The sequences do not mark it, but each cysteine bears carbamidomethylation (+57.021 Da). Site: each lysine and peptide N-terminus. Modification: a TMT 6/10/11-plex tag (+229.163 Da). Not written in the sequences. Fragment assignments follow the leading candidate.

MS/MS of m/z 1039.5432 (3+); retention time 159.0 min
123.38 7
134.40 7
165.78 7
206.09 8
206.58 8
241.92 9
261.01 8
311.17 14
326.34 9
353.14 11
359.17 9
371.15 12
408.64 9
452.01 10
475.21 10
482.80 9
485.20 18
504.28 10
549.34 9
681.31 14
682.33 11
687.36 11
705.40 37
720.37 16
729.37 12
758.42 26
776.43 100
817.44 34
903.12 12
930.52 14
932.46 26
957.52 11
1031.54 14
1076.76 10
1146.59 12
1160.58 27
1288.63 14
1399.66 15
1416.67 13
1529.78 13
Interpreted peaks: 504.28 = y4, 817.44 = y7 +ALE, 932.46 = y8 +D, 1031.54 = y9 +V, 1160.58 = y10 +E, 1288.63 = y11 +Q, 1529.78 = y13 +IQ, 705.40 = b5, 776.43 = b6 +A, 930.52 = b8 +PG, 1146.59 = b10 +SE, 729.37 = y6-NH3, 1399.66 = y12-NH3, 758.42 = b6-H2O, 371.15 = int. PGSE, 485.20 = int. PGSEN
Candidate: SVTTSAPGSENLTLIQQEVDALEELSR
Confidence in the match: fairly high, 90%
PTMs: only the fixed ones
Molecular formula: C129[13C]4H223N34[15N]O50
Bond coverage: 11 of 26
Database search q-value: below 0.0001
Protein match: G protein-coupled receptor 89B (GPR89A, A0ABI7ZKZ9)
Location: 233-259
Observed mass: 3115.608 Da
Stretches of unproven order: S1-S5, P7-G8, S9-E10, N11-L14, I15-Q16, A21-E23, E24-R27

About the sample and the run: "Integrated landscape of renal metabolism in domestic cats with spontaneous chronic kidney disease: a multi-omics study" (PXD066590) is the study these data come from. The sample originates from Felis catus. Conditions of this sample: material: kidney cortex. Peptides were generated by digestion with trypsin. The instrument in this experiment was Orbitrap Fusion Lumos.